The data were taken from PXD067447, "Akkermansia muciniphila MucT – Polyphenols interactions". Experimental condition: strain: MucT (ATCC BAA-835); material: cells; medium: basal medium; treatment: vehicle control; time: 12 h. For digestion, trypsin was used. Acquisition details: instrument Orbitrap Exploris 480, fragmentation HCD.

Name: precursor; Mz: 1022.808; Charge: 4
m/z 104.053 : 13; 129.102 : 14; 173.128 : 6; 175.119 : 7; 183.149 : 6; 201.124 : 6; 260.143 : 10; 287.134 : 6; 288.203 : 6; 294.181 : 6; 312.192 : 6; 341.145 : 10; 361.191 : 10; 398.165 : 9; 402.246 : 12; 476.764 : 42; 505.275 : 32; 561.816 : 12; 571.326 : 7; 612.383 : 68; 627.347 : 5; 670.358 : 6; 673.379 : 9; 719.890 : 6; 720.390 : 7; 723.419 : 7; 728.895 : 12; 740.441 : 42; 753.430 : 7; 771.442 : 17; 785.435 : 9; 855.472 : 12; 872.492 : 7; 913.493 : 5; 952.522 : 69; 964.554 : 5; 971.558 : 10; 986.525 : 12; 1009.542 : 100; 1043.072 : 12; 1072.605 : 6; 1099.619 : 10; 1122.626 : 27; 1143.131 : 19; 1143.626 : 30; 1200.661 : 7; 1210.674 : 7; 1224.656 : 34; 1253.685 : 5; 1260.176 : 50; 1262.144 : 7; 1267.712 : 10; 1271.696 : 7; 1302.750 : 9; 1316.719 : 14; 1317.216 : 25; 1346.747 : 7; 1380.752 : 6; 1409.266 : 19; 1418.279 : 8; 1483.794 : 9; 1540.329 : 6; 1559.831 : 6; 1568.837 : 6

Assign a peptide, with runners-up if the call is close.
{"MKTPITVTVTGAAGQIAYSLLFRIASGSMLGPDQPINLR": "98%"}

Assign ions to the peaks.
{"104.053": "imm. M", "173.128": "int. TV-CO", "175.119": "y1", "201.124": "int. TV", "260.143": "b2", "288.203": "y2", "294.181": "int. TPI-H2O", "312.192": "int. TPI", "341.145": "int. PDQ", "361.191": "b3", "398.165": "int. GPDQ", "402.246": "y3", "476.764": "y8^2", "505.275": "y9^2", "561.816": "y10^2", "571.326": "b5", "612.383": "y5", "719.890": "b15-H2O^2", "720.390": "b15-H2O^2 iso1", "723.419": "y6-NH3", "728.895": "b15^2", "740.441": "y6", "753.430": "b7-H2O", "771.442": "b7", "785.435": "b16^2", "855.472": "y7", "872.492": "b8", "952.522": "y8", "971.558": "b9", "986.525": "y18^2", "1009.542": "y9", "1043.072": "y19^2", "1072.605": "b10", "1099.619": "y20^2", "1122.626": "y10", "1143.131": "y21^2", "1143.626": "y21^2 iso1", "1200.661": "b12", "1210.674": "b23^2", "1224.656": "y22^2", "1260.176": "y23^2", "1271.696": "b13", "1316.719": "y24^2", "1317.216": "y24^2 iso1", "1380.752": "y25^2", "1409.266": "y26^2", "1418.279": "b28^2", "1483.794": "b29^2", "1540.329": "b30^2", "1559.831": "b31-H2O^2", "1568.837": "b31^2"}

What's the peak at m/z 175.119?
The ion y1 accounts for m/z 175.119: the last residue (R), charge 1+.